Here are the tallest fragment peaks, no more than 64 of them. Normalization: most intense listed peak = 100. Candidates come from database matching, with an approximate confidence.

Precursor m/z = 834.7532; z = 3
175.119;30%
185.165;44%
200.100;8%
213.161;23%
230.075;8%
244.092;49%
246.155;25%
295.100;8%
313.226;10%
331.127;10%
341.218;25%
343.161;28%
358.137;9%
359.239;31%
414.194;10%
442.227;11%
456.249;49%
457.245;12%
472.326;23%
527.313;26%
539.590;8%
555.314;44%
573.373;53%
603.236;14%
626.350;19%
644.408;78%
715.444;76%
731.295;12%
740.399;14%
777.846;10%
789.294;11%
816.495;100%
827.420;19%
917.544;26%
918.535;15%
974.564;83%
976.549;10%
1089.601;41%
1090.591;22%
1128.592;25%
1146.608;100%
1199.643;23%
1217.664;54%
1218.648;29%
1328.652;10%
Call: LVQDVANSTNDQAGDGTTAATILAR (99%)
PTMs: none | Formula: C102H172N32O41 | Calculated monoisotopic mass: 2501.2358 Da | Error: +0.8 ppm | Matched intensity: 85% | Backbone bonds with an ion: 20 of 24 | Source protein: Heat shock protein 60 (RvY_09959-1, A0A1D1VB57) | Location: 93-117 | Precursor neutral mass: 2501.238 Da
Assigned peaks: [(1146.608, "y12+"), (816.495, "y8+"), (974.564, "y10+"), (644.408, "y6+"), (715.444, "y7+"), (1217.664, "y13+"), (573.373, "y5+"), (456.249, "b4+"), (244.092, "internal-QD"), (555.314, "b5+"), (185.165, "a2+"), (1089.601, "y11+"), (359.239, "y3+"), (175.119, "y1+"), (343.161, "internal-VQD"), (917.544, "y9+"), (246.155, "y2+"), (1128.592, "y12-H2O+"), (341.218, "b3+"), (213.161, "b2+"), (1199.643, "y13-H2O+"), (472.326, "y4+"), (827.420, "b8+"), (626.350, "b6+"), (740.399, "b7+"), (442.227, "internal-VQDV"), (331.127, "internal-TND"), (313.226, "a3+"), (358.137, "internal-NDQ"), (230.075, "internal-ND")]

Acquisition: The study's record names Ramazzottius varieornatus and Hypsibius exemplaris. Sample conditions: material: storage cells; treatment: starved 48 h. For digestion, trypsin was used. Instrument used: Orbitrap Exploris 480. Fragmentation used: HCD.